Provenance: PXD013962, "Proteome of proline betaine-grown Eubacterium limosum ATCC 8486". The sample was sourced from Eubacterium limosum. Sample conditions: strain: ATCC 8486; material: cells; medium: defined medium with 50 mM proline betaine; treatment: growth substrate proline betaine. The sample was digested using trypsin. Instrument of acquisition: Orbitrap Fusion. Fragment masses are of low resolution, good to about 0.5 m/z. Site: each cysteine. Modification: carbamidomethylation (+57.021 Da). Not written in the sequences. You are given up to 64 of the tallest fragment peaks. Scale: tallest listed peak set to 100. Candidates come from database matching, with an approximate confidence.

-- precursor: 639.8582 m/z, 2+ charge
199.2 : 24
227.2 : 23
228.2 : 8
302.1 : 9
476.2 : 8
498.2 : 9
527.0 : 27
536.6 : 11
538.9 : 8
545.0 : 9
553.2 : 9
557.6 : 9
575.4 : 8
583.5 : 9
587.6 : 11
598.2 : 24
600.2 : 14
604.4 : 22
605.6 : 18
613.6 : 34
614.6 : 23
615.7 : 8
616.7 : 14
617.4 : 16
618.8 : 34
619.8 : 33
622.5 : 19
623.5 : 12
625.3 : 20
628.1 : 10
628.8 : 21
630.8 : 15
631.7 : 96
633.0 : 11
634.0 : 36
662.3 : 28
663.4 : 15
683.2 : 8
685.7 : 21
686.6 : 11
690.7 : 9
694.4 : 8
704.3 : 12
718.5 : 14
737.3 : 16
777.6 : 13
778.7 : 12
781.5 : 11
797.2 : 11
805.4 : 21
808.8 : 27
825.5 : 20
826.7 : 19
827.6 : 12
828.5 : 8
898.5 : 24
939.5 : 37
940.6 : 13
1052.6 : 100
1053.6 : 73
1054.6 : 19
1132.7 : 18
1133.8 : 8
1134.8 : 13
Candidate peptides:
- LILNYSEWLK: 99%
Modified residues: none | Calculated mass: 1277.7020 Da | Error: -0.1 ppm | Bonds covered: 7 of 9 | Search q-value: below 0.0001 | Observed mass: 1277.702 Da
Peak annotations: 575.4: y4; 662.3: y5; 825.5: y6; 939.5: y7; 1052.6: y8; 527.0: y8(2+); 583.5: y9(2+); 227.2: b2; 617.4: b5; 704.3: b6; 1132.7: b9; 199.2: a2; 630.8: p-H2O(2+); 631.7: p-NH3(2+); 663.4: y5 M+1; 940.6: y7 M+1; 1053.6: y8 M+1; 1133.8: b9 M+1